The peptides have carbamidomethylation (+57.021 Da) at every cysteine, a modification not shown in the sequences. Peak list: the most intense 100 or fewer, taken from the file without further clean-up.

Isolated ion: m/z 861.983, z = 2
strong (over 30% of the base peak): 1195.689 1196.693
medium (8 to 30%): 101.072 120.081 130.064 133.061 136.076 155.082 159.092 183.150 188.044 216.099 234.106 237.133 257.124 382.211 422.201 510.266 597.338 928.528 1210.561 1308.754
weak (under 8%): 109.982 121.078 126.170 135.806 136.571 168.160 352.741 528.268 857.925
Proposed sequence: GAQASLPAVFLAPIRPD, probable, 90%
PTMs: none; Intensity explained: 54%; Backbone bonds with an ion: 5 of 16; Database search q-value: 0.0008; Protein match: Large ribosomal subunit protein uL4 C-terminal domain-containing protein (LOC112273350, A9S181); Residues: 22-38; Species: Physcomitrium patens; Observed mass: 1721.951 Da; Termini: one end was not made by the enzyme
Peaks accounted for: 1195.689 -> y11 | 1196.693 -> y11 iso1 | 597.338 -> y5 | 101.072 -> a2 | 510.266 -> b6-18 | 928.528 -> y8 | 257.124 -> b3 | 1308.754 -> y12 | 120.081 -> imm(F) | 528.268 -> b6

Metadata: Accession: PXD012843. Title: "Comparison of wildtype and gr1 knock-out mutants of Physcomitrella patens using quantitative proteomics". The sample was prepared from Physcomitrium patens. Proteolysis was carried out with trypsin. Instrument: Q Exactive; fragmentation: HCD.